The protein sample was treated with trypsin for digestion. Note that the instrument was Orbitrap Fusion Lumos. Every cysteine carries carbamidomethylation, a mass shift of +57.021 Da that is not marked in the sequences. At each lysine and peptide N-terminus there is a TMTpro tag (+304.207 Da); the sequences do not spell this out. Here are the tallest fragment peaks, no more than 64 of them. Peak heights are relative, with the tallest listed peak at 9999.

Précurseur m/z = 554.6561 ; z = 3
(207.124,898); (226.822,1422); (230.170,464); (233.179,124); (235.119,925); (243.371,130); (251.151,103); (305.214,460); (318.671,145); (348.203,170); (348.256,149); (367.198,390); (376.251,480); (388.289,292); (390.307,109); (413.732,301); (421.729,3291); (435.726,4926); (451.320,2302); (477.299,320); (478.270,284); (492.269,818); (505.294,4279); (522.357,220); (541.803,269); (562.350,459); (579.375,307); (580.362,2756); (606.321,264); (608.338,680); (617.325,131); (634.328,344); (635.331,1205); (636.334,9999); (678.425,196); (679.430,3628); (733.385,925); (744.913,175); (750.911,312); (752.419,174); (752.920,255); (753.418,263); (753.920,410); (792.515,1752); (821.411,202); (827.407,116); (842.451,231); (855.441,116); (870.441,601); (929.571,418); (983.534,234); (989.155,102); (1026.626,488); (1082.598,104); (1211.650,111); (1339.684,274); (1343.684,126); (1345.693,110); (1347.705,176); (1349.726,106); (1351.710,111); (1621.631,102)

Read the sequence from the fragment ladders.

Precursor m/z = 554.6561, charge = 3+, neutral mass = 1660.946 Da.

y ions, from the C-terminus, starting at water plus a proton (19.018):
y1 451.320: +432.302 = K(+304.21)
y2 580.362: +129.042 = E
y3 679.430: +99.068 = V
y4 792.515: +113.085 = L/I
y5 929.571: +137.056 = H
y6 1026.626: +97.055 = P
Remainder from the last y ion to MH+: 635.33 = an unassigned stretch

b ions read from the N-terminal end; the starting point is a proton (1.007):
b1 376.251: +375.244 = A with the terminal +304.21
b2 505.294: +129.043 = E
b3 636.334: +131.040 = M
b4 733.385: +97.051 = P
b5 870.441: +137.056 = H
b6 983.534: +113.093 = L/I
b7 1082.598: +99.064 = V
b8 1211.650: +129.052 = E
What is left from the last b ion to MH+ less water: 432.29 = K(+304.21)

The spectrum matches AEMPHLVEK, whose calculated mass is 1660.947 Da. The steps do not tell L from I, so the letters chosen there are not shown by the ladders.

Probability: 0.99
Marked peaks:
int(PH-CO) 207.124
int(PH) 235.119
int(HL) 251.151
tag ion 305.214
int(PHL) 348.203
a1 348.256
b1 376.251
b5++ 435.726
y1 451.320
a2 477.299
b6++ 492.269
b2 505.294
b7++ 541.803
y2-H2O 562.350
y2 580.362
b8++ 606.321
a3 608.338
b3 636.334
y3 679.430
b4 733.385
y4 792.515
a5 842.451
b5 870.441
y5 929.571
b6 983.534
y6 1026.626
b7 1082.598
b8 1211.650